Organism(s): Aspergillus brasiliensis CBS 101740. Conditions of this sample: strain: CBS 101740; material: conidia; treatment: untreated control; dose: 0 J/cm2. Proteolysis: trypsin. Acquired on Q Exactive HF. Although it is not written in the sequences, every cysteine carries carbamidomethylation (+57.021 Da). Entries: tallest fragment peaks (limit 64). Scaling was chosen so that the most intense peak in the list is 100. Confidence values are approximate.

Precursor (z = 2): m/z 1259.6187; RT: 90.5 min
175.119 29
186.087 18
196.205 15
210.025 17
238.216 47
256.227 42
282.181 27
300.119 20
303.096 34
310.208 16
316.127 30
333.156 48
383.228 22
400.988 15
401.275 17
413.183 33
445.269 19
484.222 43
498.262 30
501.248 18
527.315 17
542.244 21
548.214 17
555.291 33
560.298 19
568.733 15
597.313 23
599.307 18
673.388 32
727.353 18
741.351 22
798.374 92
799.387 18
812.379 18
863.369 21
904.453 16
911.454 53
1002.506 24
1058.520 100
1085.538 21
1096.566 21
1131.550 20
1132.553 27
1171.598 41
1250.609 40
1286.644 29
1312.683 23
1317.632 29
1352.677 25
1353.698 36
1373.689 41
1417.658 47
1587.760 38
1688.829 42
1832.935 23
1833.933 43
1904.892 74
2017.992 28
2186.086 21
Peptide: QGFPAITDTGIMDIFLGGEGFGFK
Confidence: 99%
Formula: C117H172N26O34S
Calculated monoisotopic mass: 2517.2250 Da
Error: -0.9 ppm
Intensity explained: 54%
Cleavages seen: 15 of 23
From protein: Uncharacterized protein (ASPBRDRAFT_119451, A0A1L9USW0)
Position in protein: 576-599
Taxon: Aspergillus brasiliensis
Measured neutral mass: 2517.223 Da
Residues whose order the peaks leave open: Q1-G2, P4-A5, T7-D8, G10-I11, G18-E19, F21-K24
Fragment ions:
y4: 498.262
y5: 555.291
y7: 741.351
y8: 798.374
y9: 911.454
y10: 1058.520
y11: 1171.598
y12: 1286.644
y13: 1417.658
y15: 1587.760
y16: 1688.829
y18: 1904.892
y19: 2017.992
y21: 2186.086
b2: 186.087
b3: 333.156
b5: 501.248
b3-17: 316.127
b4-17: 413.183
b5-17: 484.222
b6-17: 597.313
b8-18: 812.379
precursor-18(2+): 1250.609
PAI internal: 282.181
PAIT internal: 383.228